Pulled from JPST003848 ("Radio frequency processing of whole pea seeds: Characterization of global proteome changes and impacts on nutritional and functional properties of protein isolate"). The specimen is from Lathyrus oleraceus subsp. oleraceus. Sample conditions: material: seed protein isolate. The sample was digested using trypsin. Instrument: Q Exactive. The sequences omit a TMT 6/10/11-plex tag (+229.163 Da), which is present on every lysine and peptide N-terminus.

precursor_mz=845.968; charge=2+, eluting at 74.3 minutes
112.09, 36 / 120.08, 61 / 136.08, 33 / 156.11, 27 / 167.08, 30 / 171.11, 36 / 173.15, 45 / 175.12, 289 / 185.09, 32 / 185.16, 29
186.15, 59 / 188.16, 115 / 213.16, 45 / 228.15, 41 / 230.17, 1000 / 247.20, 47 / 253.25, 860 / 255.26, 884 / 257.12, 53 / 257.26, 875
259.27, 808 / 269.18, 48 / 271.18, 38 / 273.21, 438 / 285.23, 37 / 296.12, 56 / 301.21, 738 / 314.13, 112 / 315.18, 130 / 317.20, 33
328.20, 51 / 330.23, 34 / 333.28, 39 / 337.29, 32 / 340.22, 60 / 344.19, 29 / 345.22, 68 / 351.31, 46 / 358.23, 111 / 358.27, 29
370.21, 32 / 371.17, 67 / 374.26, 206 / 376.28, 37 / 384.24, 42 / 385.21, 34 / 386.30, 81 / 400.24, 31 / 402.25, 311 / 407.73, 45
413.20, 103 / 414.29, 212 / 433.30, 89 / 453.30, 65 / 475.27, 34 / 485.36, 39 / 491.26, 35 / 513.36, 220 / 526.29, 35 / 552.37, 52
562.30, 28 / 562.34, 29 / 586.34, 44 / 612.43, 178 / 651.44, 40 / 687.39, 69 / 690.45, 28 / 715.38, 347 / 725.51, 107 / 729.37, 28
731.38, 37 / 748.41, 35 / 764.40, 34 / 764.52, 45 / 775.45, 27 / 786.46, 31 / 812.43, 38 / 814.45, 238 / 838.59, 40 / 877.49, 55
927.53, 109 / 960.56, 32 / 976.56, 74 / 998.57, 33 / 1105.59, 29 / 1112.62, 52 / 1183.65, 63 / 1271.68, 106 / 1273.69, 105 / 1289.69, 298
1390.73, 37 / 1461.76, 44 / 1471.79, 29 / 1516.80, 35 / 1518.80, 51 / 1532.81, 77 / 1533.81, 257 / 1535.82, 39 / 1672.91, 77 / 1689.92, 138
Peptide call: none found
Precursor neutral mass: 1689.921 Da